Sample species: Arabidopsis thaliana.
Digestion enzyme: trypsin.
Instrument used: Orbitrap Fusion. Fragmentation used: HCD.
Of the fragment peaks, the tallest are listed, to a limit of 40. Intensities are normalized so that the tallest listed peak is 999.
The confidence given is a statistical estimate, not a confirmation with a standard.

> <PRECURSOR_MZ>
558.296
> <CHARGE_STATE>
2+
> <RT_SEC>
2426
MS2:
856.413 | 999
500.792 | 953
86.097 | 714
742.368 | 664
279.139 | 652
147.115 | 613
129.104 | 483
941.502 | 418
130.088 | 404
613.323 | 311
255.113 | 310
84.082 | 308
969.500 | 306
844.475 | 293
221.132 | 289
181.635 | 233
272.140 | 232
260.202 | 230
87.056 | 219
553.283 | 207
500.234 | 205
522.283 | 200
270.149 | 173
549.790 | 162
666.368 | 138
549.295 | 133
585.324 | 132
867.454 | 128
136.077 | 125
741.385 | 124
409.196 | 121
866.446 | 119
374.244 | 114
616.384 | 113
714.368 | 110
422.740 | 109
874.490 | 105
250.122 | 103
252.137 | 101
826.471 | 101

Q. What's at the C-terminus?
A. Lysine (K)

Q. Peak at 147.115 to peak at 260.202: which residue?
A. The gap amounts to 113.087; the matching residue is leucine or isoleucine (L/I) at residue mass 113.084.

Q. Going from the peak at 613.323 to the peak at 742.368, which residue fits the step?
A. The peaks are 129.045 apart, matching glutamate (E) with residue mass 129.043.

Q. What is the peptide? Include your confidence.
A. DRPMLENLK - very strong, 99%

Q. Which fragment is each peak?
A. Imm-K-NH3 = 84.08 | Imm-L/I = 86.10 | Imm-N = 87.06 | y1-H2O+ = 129.10 | y1-NH3+ = 130.09 | y1+ = 147.12 | b2-NH3+ = 255.11 | y2+ = 260.20 | b2+ = 272.14 | y3+ = 374.24 | y7++ = 422.74 | b4+ = 500.23 | y8++ = 500.79 | prec-NH3++ = 549.79 | a5+ = 585.32 | b5+ = 613.32 | a6+ = 714.37 | b6+ = 742.37 | y7-H2O+ = 826.47 | y7+ = 844.48 | b7+ = 856.41 | a8+ = 941.50 | b8+ = 969.50